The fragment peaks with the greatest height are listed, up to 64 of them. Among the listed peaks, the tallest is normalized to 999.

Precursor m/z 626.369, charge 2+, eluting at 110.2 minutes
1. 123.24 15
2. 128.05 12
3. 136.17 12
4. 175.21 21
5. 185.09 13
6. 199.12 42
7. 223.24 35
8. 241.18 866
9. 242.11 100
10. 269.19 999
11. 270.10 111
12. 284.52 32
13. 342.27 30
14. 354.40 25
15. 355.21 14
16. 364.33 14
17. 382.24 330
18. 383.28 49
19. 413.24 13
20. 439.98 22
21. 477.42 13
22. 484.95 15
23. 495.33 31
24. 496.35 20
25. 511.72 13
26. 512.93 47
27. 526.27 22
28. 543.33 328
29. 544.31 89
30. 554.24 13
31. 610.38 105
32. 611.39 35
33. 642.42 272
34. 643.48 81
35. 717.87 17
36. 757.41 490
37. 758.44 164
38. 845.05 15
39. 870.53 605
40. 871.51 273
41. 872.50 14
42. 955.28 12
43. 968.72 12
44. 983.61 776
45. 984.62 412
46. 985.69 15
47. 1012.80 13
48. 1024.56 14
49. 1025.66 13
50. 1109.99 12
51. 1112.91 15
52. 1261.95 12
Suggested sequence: [+26.0157]-EIIIDVPLASR [moderate]
Explained peaks: y1 175.21, a2 241.18, b2 269.19, a3 354.40, b3 382.24, b3 M+1 383.28, b4 495.33, y5-NH3 526.27, y5 543.33, y5 M+1 544.31, b5 610.38, b5 M+1 611.39, y6 642.42, y6 M+1 643.48, y7 757.41, y7 M+1 758.44, y8 870.53, y8 M+1 871.51, y9 983.61, y9 M+1 984.62

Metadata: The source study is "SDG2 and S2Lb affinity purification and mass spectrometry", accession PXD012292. The biological source of the sample is Arabidopsis thaliana. Sample conditions: material: seedlings; time: 10 days old. The protease here was trypsin. Analysis was carried out on Orbitrap Fusion. Fragment m/z values are accurate only to about 0.5.